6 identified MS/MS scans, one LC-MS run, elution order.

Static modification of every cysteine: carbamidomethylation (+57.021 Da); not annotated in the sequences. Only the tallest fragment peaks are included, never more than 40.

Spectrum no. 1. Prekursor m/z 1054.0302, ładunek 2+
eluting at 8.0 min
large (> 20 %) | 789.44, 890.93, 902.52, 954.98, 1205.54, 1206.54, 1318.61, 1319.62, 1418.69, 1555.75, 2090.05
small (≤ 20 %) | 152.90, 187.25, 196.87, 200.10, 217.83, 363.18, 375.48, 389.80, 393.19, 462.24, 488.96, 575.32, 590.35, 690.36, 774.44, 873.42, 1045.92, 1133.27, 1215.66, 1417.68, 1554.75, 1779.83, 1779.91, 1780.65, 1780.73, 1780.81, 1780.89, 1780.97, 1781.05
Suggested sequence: AQKPQHVIPSEEQTNSASR [90%]
Mods: none | Precursor mass error: +0.2 ppm | Backbone bonds with an ion: 7 of 18 | Protein: Uncharacterized protein (SMACR_00362, A0A8S8ZJA0)
Marked peaks:
mz,ion
200.10,b2
363.18,PQH internal
462.24,PQHV internal
575.32,PQHVI internal
690.36,b6
789.44,b7
902.52,b8
1205.54,y11
1206.54,y11 M+1
1215.66,b11
1318.61,y12
1319.62,y12 M+1
1417.68,y13
1418.69,y13 M+1
1554.75,y14
1779.83,y16

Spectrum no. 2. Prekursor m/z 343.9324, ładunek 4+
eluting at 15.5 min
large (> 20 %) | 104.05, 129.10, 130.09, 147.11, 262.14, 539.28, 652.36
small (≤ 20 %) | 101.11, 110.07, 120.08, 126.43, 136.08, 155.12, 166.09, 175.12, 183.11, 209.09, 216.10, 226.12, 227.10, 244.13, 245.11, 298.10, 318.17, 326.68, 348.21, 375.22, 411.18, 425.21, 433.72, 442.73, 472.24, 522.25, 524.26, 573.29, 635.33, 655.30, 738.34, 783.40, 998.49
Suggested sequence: KLCHLMTNIDK [99%]
Mods: only the fixed ones | Precursor mass error: +0.2 ppm | Backbone bonds with an ion: 7 of 10 | Protein: isopentenyl-diphosphate Delta-isomerase (SMACR_04800, A0A8S9A3L4)
Marked peaks:
mz,ion
101.11,a1
104.05,Imm-M
110.07,Imm-H
129.10,y1-H2O
130.09,y1-NH3
147.11,y1
216.10,TN internal
244.13,y2-H2O
245.11,y2-NH3
262.14,y2
298.10,CH internal
318.17,b5-NH3²⁺
326.68,b5²⁺
375.22,y3
411.18,LCH internal
433.72,b7-H2O²⁺
442.73,b7²⁺
472.24,y4-NH3
522.25,b4-NH3
524.26,LCHL internal
539.28,b4
573.29,y5-NH3
635.33,b5-NH3
652.36,b5
783.40,b6
998.49,b8

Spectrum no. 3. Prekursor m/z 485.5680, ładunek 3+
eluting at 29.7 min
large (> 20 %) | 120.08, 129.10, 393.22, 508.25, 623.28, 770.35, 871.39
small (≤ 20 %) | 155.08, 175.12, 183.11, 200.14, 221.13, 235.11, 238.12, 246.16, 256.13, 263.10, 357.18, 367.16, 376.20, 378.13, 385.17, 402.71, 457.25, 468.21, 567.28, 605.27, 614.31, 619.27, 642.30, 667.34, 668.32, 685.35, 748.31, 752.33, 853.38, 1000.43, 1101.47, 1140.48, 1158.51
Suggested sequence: AKPGTETFDDFAR [95%]
Mods: none | Precursor mass error: -1.1 ppm | Backbone bonds with an ion: 11 of 12 | Protein: Glucose-methanol-choline oxidoreductase N-terminal domain-containing protein (SMACR_06860, A0A8S8Z9Q7)
Marked peaks:
mz,ion
120.08,Imm-F
155.08,PG internal
175.12,y1
183.11,b2-NH3
200.14,b2
235.11,FD-CO internal
238.12,PGT-H2O internal
246.16,y2
256.13,PGT internal
263.10,FD internal
376.20,y3-NH3
378.13,FDD internal
385.17,PGTE internal
393.22,y3
508.25,y4
567.28,b6-NH3
605.27,b11²⁺
619.27,y11-H2O²⁺
623.28,y5
667.34,b7-H2O
668.32,b7-NH3
685.35,b7
770.35,y6
853.38,y7-H2O
871.39,y7
1000.43,y8
1101.47,y9
1158.51,y10

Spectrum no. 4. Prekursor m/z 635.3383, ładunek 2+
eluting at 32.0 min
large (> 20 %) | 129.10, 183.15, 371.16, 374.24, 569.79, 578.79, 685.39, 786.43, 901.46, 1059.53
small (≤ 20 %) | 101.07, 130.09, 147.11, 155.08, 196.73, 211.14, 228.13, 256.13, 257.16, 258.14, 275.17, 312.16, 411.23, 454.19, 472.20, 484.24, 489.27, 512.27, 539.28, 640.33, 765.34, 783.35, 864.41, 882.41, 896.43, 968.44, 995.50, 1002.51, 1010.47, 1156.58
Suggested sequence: LPGTDTPVDVQK [99%]
Mods: none | Precursor mass error: +0.6 ppm | Backbone bonds with an ion: 10 of 11 | Protein: Uncharacterized protein (SMACR_03336, A0A8S8ZG01)
Marked peaks:
mz,ion
101.07,Imm-Q
129.10,y1-H2O
130.09,y1-NH3
147.11,y1
155.08,PG internal
183.15,a2
211.14,b2
228.13,VQ internal
256.13,PGT internal
257.16,y2-H2O
258.14,y2-NH3
275.17,y2
312.16,PVD internal
371.16,PGTD internal
374.24,y3
411.23,PVDV internal
472.20,PGTDT internal
484.24,b5
489.27,y4
539.28,PVDVQ internal
569.79,y11-H2O²⁺
578.79,y11²⁺
685.39,y6
786.43,y7
896.43,b9
901.46,y8
995.50,b10
1002.51,y9
1059.53,y10
1156.58,y11

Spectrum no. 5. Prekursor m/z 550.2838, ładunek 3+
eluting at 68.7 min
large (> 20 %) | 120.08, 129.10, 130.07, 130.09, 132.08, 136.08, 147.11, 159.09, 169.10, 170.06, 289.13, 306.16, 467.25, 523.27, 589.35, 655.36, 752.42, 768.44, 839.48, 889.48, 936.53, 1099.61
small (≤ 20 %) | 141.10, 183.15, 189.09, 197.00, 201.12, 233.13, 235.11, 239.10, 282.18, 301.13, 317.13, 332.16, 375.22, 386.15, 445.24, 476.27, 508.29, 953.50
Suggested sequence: WFSEPLHYLTLDK [99%]
Mods: none | Precursor mass error: -0.1 ppm | Backbone bonds with an ion: 7 of 12 | Protein: Protein arginine N-methyltransferase (SMACR_02353, A0A8S8ZTB2)
Marked peaks:
mz,ion
120.08,Imm-F
129.10,y1-H2O
130.09,y1-NH3
136.08,Imm-Y
147.11,y1
159.09,Imm-W
306.16,a2
375.22,y3
445.24,y7²⁺
476.27,y4
589.35,y5
752.42,y6
889.48,y7
1099.61,y9

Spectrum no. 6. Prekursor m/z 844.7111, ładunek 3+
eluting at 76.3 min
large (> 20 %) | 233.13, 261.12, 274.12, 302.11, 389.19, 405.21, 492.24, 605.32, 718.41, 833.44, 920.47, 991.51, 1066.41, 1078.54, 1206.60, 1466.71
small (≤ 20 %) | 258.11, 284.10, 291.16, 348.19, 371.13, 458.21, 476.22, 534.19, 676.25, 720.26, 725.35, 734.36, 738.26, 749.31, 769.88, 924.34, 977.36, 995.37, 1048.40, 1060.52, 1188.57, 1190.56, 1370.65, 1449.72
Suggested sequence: DWSYDAGEAAPYQSASDLLSGGSGK [99%]
Mods: none | Precursor mass error: +1.0 ppm | Backbone bonds with an ion: 15 of 24 | Protein: MHD domain-containing protein (SMACR_06176, A0A8S8ZWR9)
Marked peaks:
mz,ion
233.13,PY-CO internal
258.11,AGE internal
261.12,PY internal
274.12,a2
284.10,b2-H2O
291.16,y3
302.11,b2
348.19,y4
371.13,b3-H2O
405.21,y5
492.24,y6
605.32,y7
718.41,y8
720.26,b6-H2O
725.35,y15-NH3²⁺
833.44,y9
920.47,y10
924.34,b8
977.36,b9-H2O
991.51,y11
995.37,b9
1048.40,b10-H2O
1060.52,y12-H2O
1066.41,b10
1078.54,y12
1206.60,y13
1466.71,y15

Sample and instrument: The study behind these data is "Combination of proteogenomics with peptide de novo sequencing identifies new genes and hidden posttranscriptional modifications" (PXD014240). The sample was taken from Sordaria macrospora. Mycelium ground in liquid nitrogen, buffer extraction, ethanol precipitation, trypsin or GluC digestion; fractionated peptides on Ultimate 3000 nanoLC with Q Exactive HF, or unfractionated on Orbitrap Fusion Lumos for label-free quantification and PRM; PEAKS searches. Sample details: strain: R19027 (wild type); genotype: wild type; genome: PRJNA391581; material: mycelium; time: 7 days; medium: BMM liquid medium; method: trypsin digestion, pH 8. enzyme=trypsin.